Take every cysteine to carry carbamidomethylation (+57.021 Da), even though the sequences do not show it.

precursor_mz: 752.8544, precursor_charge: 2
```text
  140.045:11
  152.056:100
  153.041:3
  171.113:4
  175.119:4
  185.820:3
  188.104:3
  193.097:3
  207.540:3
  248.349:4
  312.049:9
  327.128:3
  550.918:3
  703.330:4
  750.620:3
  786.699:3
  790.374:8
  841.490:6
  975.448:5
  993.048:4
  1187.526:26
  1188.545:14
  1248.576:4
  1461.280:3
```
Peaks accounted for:
ion	m/z
y1 +R	175.119
y11	1187.526
b2 +IG	171.113
Best hit: IGFDGSVEVDHSSR
Conf.: weak, 60%
Precursor neutral mass: 1503.694 Da

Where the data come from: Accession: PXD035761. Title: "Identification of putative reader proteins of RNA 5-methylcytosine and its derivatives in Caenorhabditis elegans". Species of origin: Caenorhabditis elegans. RNA pulldown study to find proteins that read 5-methylcytosine (m5C) and its oxidised derivatives (hm5C, hm5Cm, f5C) in C. elegans. Biotinylated RNA baits carrying modified cytosines in single-strand, double-strand and loop contexts were incubated with whole-worm lysates from gravid adults, with beads-only and unmodified-C baits as controls, in biological triplicate. Experimental condition: material: whole worm lysate, RNA bait pulldown; time: gravid adult; medium: NGM plates with E. coli HB101. The digestion used trypsin. The measurements were made on Q Exactive. Fragments with a clear isotope pattern were recalculated as singly charged ions.